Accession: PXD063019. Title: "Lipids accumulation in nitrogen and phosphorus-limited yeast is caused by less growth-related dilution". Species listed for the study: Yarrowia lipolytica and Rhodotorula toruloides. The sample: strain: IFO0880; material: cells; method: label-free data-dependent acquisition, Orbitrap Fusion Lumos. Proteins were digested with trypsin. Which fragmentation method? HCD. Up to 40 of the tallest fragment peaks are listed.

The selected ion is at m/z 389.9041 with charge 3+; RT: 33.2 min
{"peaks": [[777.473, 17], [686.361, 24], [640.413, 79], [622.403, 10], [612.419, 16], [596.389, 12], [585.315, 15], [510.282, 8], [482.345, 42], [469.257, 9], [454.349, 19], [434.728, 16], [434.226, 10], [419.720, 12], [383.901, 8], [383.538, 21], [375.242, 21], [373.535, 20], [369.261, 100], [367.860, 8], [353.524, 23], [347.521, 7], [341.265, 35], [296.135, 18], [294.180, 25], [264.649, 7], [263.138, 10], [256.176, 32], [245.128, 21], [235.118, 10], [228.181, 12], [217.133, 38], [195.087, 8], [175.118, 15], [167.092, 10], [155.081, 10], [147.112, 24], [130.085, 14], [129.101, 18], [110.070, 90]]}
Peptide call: RVILTGHPFK
Estimated probability: 99%
Formula: C55H90N16O12
Error: -1.7 ppm
Share of listed intensity explained: 78%
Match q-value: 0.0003
Stretches of unproven order: R1-V2
Annotated peaks:
369.261 → b3
110.070 → imm(H)
640.413 → b6
482.345 → b4
217.133 → int PF-CO
341.265 → a3
256.176 → b2
294.180 → y2
686.361 → y6
147.112 → y1
245.128 → int PF
454.349 → a4
296.135 → int TGH
129.101 → y1-H2O
777.473 → b7
612.419 → a6
585.315 → y5
130.085 → y1-NH3
228.181 → a2
167.092 → int GH-CO
622.403 → b6-H2O
235.118 → int HP
383.901 → p-H2O^3
195.087 → int GH
510.282 → y4-H2O
264.649 → y4^2